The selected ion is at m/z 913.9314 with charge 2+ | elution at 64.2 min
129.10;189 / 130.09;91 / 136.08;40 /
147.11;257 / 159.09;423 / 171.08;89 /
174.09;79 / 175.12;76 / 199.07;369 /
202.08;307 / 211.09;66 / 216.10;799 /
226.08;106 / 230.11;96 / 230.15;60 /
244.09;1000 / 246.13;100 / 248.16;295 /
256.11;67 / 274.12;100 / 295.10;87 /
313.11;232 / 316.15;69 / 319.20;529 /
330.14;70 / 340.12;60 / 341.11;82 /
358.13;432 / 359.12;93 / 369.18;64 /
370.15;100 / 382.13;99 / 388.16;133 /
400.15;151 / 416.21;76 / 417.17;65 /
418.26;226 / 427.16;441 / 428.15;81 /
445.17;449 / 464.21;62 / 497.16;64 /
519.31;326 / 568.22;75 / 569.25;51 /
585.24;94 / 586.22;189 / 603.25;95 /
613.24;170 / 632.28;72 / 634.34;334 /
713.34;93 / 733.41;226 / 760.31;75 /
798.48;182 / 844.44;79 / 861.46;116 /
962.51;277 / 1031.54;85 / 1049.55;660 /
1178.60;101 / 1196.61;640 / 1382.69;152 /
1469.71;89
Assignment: [Carbamidomethyl]-GENSWFSTQVDTVATK
Est. probability: 70%
Annotated peaks:
  129.10 y1-H2O
  130.09 y1-NH3
  147.11 y1
  159.09 imm(W)
  174.09 int NS-CO
  202.08 int NS
  216.10 a2
  226.08 b2-H2O
  230.11 int TQ
  230.15 y2-H2O
  244.09 b2
  248.16 y2
  256.11 int SW-H2O
  274.12 int SW
  316.15 int VDT
  319.20 y3
  330.14 a3
  340.12 b3-H2O
  341.11 b3-NH3
  358.13 b3
  370.15 int NSW-H2O
  388.16 int NSW
  416.21 int STQV
  417.17 a4
  418.26 y4
  427.16 b4-H2O
  445.17 b4
  464.21 int FSTQ
  519.31 y5
  613.24 b5-H2O
  634.34 y6
  733.41 y7
  760.31 b6-H2O
  844.44 y8-NH3
  861.46 y8
  962.51 y9
  1031.54 y10-H2O
  1049.55 y10
  1178.60 y11-H2O
  1196.61 y11
  1382.69 y12
  1469.71 y13

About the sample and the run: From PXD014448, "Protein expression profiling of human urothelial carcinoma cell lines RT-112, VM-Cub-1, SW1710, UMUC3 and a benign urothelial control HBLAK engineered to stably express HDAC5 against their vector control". The sample was prepared from Homo sapiens. Conditions of this sample: strain: VM-CUB-1; material: cultured cells; genotype: empty vector control; health: urothelial carcinoma; medium: DMEM GlutaMAX with 10% fetal calf serum. Digestion was done with trypsin. Setup: Q Exactive, HCD.